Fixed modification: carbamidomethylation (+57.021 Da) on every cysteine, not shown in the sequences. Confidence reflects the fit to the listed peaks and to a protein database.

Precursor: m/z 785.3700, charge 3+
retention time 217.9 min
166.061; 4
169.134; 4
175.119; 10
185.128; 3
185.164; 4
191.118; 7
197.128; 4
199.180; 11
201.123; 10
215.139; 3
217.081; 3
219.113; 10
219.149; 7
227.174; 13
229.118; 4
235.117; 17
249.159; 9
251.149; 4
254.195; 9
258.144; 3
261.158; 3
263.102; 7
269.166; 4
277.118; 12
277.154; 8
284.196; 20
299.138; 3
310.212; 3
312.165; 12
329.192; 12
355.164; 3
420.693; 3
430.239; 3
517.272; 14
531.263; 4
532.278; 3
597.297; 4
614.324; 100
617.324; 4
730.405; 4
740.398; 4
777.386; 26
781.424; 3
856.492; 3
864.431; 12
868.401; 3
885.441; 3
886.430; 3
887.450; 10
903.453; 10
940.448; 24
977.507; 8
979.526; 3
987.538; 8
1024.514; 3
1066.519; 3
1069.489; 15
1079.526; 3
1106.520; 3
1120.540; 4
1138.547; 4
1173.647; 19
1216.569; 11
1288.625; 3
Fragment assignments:
mz,ion
175.119,y1
191.118,internal-AF-CO
201.123,internal-LD-CO
219.113,internal-AF
229.118,internal-LD
261.158,internal-FL
263.102,internal-DF
277.118,internal-FE
312.165,y3-NH3
329.192,y3
355.164,b3-NH3
430.239,y4
517.272,y5
597.297,y6-NH3
614.324,y6
777.386,y7
885.441,b8-H2O
886.430,b8-NH3
903.453,b8
940.448,y8
1066.519,b9
1069.489,y9
1216.569,y10
Rank 1: QKDFLDGVYAFEYYPSTPGR at M+1 - 0.85; or Q[+0.9840]KDFLDGVYAFEYYPSTPGR - 0.05
A deamidated peptide is hard to tell from a heavier isotope of the unmodified one.
PTMs: none
Molecular formula: C110H153N25O33
Calculated mass: 2352.1063 Da
Backbone bonds with an ion: 11 of 19
From protein: Filamin-B (FLNB, O75369)

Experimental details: Source organism: Homo sapiens. Conditions of this sample: material: ectopic endometriotic stromal cells; method: SILAC spike-in standard, Q Exactive LC-MS/MS. The enzyme used for digestion was trypsin. The data were collected using HCD fragmentation.